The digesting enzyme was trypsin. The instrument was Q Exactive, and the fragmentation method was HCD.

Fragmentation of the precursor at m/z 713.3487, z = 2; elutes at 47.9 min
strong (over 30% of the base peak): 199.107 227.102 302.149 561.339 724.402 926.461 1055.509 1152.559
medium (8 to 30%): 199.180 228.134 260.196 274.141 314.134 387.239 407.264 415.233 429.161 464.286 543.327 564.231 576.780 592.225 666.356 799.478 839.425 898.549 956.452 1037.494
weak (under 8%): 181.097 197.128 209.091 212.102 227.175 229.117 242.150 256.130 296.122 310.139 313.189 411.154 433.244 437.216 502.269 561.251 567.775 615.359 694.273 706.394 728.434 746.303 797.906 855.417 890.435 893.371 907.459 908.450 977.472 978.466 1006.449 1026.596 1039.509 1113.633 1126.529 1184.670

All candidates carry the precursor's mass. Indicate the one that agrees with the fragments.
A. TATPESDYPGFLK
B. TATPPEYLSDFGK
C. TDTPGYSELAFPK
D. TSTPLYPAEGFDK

Answer: A
Count the b and y ions that match: 11 for A, 5 for B, 0 for C and 1 for D.

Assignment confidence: high, 99%
Annotation:
181.097,int(TP-H2O)
199.107,int(TP)
209.091,int(PE-H2O)
227.102,int(PE)
256.130,b3-H2O
260.196,y2
274.141,b3
296.122,int(PES-H2O)
302.149,int(PGF)
314.134,int(PES)
407.264,y3
415.233,int(PGFL)
429.161,int(PESD)
464.286,y4
561.339,y5
567.775,y10-H2O^2
576.780,y10^2
592.225,int(PESDY)
724.402,y6
839.425,y7
908.450,y8-H2O
926.461,y8
1037.494,y9-H2O
1055.509,y9
1152.559,y10